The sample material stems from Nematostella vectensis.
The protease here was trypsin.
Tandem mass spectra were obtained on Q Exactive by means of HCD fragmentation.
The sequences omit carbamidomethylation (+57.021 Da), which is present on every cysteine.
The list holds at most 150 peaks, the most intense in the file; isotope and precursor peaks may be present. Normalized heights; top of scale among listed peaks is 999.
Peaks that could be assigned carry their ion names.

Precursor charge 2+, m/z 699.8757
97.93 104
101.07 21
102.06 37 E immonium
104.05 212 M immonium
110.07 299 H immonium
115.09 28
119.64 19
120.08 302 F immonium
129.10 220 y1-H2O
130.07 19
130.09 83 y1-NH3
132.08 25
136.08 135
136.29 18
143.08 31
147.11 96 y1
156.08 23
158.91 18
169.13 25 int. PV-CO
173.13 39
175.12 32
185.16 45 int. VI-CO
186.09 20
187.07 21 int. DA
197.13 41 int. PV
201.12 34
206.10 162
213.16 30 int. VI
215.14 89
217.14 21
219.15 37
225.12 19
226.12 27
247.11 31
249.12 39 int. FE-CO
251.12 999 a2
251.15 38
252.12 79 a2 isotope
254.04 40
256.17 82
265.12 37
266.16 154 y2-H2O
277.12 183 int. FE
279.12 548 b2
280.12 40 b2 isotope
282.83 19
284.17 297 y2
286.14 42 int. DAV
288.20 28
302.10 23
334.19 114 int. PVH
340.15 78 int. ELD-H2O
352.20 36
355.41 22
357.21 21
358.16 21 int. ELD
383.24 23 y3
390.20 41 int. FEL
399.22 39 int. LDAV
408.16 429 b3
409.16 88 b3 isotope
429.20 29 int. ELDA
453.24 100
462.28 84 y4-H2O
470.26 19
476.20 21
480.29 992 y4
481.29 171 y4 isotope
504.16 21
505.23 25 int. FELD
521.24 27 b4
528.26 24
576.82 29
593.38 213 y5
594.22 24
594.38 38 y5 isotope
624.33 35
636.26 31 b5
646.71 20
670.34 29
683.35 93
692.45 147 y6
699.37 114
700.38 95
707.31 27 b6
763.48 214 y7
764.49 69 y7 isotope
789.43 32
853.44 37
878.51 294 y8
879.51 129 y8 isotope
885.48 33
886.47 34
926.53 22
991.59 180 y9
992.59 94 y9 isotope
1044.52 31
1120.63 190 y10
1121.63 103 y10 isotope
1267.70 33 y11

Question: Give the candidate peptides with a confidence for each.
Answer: MFELDAVIPVHK - near certain, 99%

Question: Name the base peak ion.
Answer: The ion a2 accounts for m/z 251.12: the first 2 residues (MF), charge 1+, minus CO.